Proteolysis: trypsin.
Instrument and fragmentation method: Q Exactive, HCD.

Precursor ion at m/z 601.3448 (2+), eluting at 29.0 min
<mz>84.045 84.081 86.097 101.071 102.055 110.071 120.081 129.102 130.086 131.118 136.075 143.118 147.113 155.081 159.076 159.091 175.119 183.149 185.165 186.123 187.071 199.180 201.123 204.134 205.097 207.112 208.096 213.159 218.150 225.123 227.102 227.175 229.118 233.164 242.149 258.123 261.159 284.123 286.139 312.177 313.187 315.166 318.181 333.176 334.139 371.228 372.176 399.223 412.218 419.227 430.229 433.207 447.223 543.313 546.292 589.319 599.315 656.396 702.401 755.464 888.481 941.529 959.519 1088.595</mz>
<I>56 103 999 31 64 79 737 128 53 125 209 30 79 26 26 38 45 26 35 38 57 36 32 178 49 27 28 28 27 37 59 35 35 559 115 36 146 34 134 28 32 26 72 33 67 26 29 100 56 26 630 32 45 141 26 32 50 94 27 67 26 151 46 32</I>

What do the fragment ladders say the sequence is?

The precursor m/z of 601.3448 at charge 2+ translates to a neutral mass of 1200.675 Da.

From a start of water plus a proton (19.018), the y ions read from the C-terminal end:
y1 147.113: +128.095 = K
y2 204.134: +57.021 = G
y3 333.176: +129.042 = E
y4 430.229: +97.053 = P
y5 543.313: +113.084 = L/I
y6 656.396: +113.083 = L/I
y7 755.464: +99.068 = V
y(n) 941.529: +186.065 = tentatively W, or A + D, or E + G, order unknown
y(n) 1088.595: +147.066 = F
How far from the last y ion to MH+? 113.09 = L/I

b ions in order from the N-terminus, measured from a proton (1.007):
b2 261.159: +260.152 = tentatively F + L/I, order unknown
b3 318.181: +57.022 = G
b4 447.223: +129.042 = E
b5 546.292: +99.069 = V

It matches LFGEVILPEGK, which is 1200.675 Da by calculation. The masses do not tell L from I, so that choice is not read from the ladders.

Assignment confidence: high
Fragment ions:
147.113  y(1)
204.134  y(2)
333.176  y(3)
430.229  y(4)
543.313  y(5)
656.396  y(6)
755.464  y(7)
941.529  y(9)
1088.595  y(10)
261.159  b(2)
318.181  b(3)
447.223  b(4)
546.292  b(5)
129.102  y(1)-18
130.086  y(1)-17
186.123  y(2)-18
315.166  y(3)-18
412.218  y(4)-18
233.164  a(2)
419.227  a(4)
159.076  internal-GE-28
185.165  internal-VI-28
187.071  internal-GE
199.180  internal-IL-28
201.123  internal-EV-28
205.097  internal-FG
213.159  internal-VI
227.102  internal-PE
227.175  internal-IL
229.118  internal-EV
284.123  internal-PEG
286.139  internal-GEV
334.139  internal-FGE
399.223  internal-GEVI
433.207  internal-FGEV
84.045  E-18 immonium
84.081  K-17 immonium
86.097  L/I immonium
102.055  E immonium
120.081  F immonium